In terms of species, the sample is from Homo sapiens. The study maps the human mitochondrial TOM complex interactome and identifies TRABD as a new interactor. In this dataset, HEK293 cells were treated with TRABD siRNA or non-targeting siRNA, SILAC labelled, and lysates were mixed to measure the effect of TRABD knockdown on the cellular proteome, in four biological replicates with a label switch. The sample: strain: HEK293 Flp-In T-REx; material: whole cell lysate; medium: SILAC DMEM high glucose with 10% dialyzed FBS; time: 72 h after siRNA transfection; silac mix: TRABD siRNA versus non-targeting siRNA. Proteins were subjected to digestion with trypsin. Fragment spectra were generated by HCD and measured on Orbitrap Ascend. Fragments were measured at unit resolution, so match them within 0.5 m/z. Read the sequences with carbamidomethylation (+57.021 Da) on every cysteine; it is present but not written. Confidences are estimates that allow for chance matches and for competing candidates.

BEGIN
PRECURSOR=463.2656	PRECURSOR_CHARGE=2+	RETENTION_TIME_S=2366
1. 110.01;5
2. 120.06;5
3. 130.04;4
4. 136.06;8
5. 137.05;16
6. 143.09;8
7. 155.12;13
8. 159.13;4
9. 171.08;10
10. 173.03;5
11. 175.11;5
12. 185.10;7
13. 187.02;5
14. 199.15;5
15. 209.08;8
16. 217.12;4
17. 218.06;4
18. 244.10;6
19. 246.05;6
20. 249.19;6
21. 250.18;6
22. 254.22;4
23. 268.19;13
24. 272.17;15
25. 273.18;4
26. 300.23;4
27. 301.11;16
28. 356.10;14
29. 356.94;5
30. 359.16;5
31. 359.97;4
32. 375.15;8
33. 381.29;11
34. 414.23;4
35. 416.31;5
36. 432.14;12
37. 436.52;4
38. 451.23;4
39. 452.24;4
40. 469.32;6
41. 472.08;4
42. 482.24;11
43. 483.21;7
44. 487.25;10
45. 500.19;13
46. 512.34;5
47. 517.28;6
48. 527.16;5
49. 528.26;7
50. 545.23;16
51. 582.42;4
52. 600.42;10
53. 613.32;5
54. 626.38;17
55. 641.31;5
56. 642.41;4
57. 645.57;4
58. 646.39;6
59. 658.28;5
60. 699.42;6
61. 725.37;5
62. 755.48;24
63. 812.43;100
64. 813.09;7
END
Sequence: LGENMILK[+8.0142], probability 99%
Monoisotopic mass: 924.5194 Da | Matched intensity: 51% | Cleavages seen: 7 of 7 | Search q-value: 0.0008 | Protein match: Elongation factor Ts, mitochondrial (TSFM, P43897) | Protein positions: 193-200
Assignments: 812.43 -> y7; 755.48 -> y6; 626.38 -> y5; 137.05 -> y1-H2O; 545.23 -> b5; 272.17 -> a3; 268.19 -> y2; 155.12 -> y1; 381.29 -> y3; 171.08 -> b2; 143.09 -> a2; 528.26 -> b5-NH3; 250.18 -> y2-H2O; 517.28 -> a5; 512.34 -> y4; 527.16 -> b5-H2O; 658.28 -> b6; 641.31 -> b6-NH3; 414.23 -> b4; 300.23 -> b3